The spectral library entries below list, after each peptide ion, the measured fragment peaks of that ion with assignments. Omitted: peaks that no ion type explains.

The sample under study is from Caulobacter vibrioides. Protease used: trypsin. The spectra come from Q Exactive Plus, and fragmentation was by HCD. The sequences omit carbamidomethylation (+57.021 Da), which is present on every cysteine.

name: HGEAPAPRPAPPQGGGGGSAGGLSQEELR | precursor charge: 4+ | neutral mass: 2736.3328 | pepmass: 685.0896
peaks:
[195.09,2172] = b2
[288.20,1864] = y2
[306.12,756] = b3-H2O
[324.13,1654] = b3
[395.17,2102] = b4
[408.71,656] = b8^2
[417.25,1744] = y3
[436.23,675] = b13^3
[455.23,798] = b14^3
[474.24,2029] = b15^3
[492.75,6367] = b10^2
[541.28,2343] = b11^2
[546.29,3105] = y4
[653.84,3291] = b13^2
[654.34,3374] = b13^2 M+1
[674.35,2737] = y5
[682.34,2205] = b14^2
[710.86,1008] = b15^2
[739.37,704] = b16^2
[743.37,690] = y6-H2O
[761.38,10000] = y6
[796.39,2212] = b18^2
[830.90,2512] = b19-H2O^2
[839.90,814] = b19^2
[840.41,944] = b19^2 M+1
[874.46,1758] = y7
[903.93,677] = b21^2
[923.94,1753] = b22-NH3^2
[931.48,2622] = y8
[932.45,4910] = b22^2
[988.50,9043] = y9
[1059.54,2458] = y10
Estimated confidence: 0.99

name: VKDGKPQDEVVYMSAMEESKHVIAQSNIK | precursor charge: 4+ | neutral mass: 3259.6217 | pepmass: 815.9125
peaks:
[226.12,1350] = int. PQ
[228.17,2416] = b2
[341.15,846] = int. PQD
[461.27,1735] = y4
[499.25,2974] = b9^2
[528.31,2362] = b5
[548.78,4746] = b10^2
[589.33,1466] = y5
[598.32,3205] = b11^2
[598.82,3567] = b11^2 M+1
[660.37,3997] = y6
[668.33,874] = int. PQDEVV
[679.85,2421] = b12^2
[773.45,3456] = y7
[807.42,3439] = y14^2
[842.94,3540] = y15^2
[872.52,1831] = y8
[886.45,9515] = y16^2
[951.97,7815] = y17^2
[997.49,2079] = b9
[1009.58,3997] = y9
[1011.83,2047] = y27^3
[1033.51,10000] = y18^2
[1083.04,3492] = y19^2
[1096.56,2890] = b10
[1132.56,1387] = y20^2
[1195.63,3096] = b11
[1367.15,1467] = y24^2
[1367.66,2822] = y24^2 M+1
Estimated confidence: 0.99